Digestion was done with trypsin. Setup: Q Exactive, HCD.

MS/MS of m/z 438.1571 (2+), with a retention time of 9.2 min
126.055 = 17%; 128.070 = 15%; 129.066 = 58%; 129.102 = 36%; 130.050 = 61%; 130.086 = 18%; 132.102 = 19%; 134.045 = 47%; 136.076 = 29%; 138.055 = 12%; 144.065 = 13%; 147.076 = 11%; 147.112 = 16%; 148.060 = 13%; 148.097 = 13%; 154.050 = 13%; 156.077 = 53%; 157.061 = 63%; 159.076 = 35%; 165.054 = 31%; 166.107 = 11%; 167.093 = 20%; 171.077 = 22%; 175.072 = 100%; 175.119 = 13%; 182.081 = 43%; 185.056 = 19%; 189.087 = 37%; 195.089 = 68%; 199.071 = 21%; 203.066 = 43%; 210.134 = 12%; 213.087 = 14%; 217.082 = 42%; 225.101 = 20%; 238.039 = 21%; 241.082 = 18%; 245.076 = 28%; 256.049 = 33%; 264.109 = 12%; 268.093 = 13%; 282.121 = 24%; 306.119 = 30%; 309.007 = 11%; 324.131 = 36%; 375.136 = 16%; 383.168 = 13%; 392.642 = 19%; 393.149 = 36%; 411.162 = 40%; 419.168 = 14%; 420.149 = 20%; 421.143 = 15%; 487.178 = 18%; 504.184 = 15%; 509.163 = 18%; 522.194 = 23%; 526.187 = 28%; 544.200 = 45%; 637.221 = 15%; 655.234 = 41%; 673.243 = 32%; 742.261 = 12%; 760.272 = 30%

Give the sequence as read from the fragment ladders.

The precursor ion (m/z 438.1571, charge 2+) has a neutral mass of 874.300 Da.

y ladder (C-terminus first), start = water + proton (19.018):
y1 134.045: +115.027 = D
y(n) 487.178: +353.133 = unidentified residues
y(n) 544.200: +57.022 = G
y(n) 673.243: +129.043 = E
y(n) 760.272: +87.029 = S
Last y -> MH+ (whole peptide): 115.03 = D

With a proton (1.007) as the starting point, the b ladder from the N-terminus reads:
b2 203.066: +202.059 = a gap that may be A + M, or D + S (this step gives no order)
b(n) 526.187: +323.121 = a gap that may be H + W (this step gives no order)
b(n) 742.261: +216.074 = a gap that may be D + T, or E + S (this step gives no order)
Difference between MH+ less water and the last b ion: 115.04 = D

Joining the ladders at b 526.187 and y 487.178: 137.05 = H

Putting the steps together: DSEGH[216.074]D. This is not a full sequence.

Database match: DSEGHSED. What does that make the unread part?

Gap 216.074 -> SE (216.075)
Whole peptide: calculated 874.294 Da, measured 874.300.

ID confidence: near certain
Peak annotations: y(1) at 134.045, y(4) at 487.178, y(5) at 544.200, y(6) at 673.243, y(7) at 760.272, b(2) at 203.066, b(5) at 526.187, b(7) at 742.261, y(2)-H2O at 245.076, y(6)-H2O at 655.234, b(2)-H2O at 185.056, a(2) at 175.072, int GHS-H2O at 264.109, int GHS at 282.121, int EGH-H2O at 306.119, int EGH at 324.131, int SEGH at 411.162